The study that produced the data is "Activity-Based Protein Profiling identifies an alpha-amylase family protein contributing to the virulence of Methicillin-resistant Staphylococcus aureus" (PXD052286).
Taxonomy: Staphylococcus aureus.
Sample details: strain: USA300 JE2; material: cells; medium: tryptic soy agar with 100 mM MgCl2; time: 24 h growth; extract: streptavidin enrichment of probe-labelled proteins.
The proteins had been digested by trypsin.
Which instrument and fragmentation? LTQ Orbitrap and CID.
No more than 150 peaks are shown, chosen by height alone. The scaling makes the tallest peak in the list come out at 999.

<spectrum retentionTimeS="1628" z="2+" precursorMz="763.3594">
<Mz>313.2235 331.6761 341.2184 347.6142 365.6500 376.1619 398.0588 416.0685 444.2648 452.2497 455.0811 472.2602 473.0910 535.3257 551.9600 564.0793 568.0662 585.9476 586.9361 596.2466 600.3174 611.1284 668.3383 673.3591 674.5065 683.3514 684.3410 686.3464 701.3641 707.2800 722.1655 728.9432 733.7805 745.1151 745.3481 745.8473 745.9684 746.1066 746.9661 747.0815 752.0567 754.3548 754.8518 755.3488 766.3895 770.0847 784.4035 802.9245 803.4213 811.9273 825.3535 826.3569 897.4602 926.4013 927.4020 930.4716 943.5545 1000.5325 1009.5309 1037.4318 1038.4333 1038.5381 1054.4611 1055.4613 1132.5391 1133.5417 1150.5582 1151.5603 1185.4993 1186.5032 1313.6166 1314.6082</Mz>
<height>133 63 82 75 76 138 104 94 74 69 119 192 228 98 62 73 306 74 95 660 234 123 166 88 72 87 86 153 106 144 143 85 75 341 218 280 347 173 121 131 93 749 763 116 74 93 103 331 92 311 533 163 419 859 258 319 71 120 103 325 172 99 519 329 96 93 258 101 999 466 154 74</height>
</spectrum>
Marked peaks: 376.16 (y3 +YGH) | 596.25 (y5 +GY) | 825.35 (y7 +TQ) | 926.40 (y8 +T) | 1054.46 (y9 +Q) | 1185.50 (y10 +M) | 341.22 (b4) | 472.26 (b5 +M) | 600.32 (b6 +Q) | 701.36 (b7 +T) | 930.47 (b9 +TQ) | 1150.56 (b11 +GY) | 1313.62 (b12 +Y) | 707.28 (y6-NH3) | 1037.43 (y9-NH3) | 683.35 (b7-H2O) | 684.34 (b7-NH3) | 784.40 (b8-H2O) | 1132.54 (b11-H2O) | 313.22 (a4) | 444.26 (a5) | 754.35 (precursor-H2O++) | 754.85 (precursor-NH3++) | 755.35 (precursor-NH3++ isotope) | 826.36 (y7 isotope) | 927.40 (y8 isotope) | 1038.43 (y9-NH3 isotope) | 1055.46 (y9 isotope) | 1133.54 (b11-H2O isotope) | 1151.56 (b11 isotope) | 1186.50 (y10 isotope)
Candidate: VGAIMQTTQGYYGH - 99%
Monoisotopic mass: 1524.7031 Da
Precursor error: +0.7 ppm
Backbone bonds with an ion: 7 of 13
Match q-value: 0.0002
Protein match: Staphylococcal secretory antigen ssaA1 (ssaA1, Q7A2K8)
Peptide ends: one end was not made by the enzyme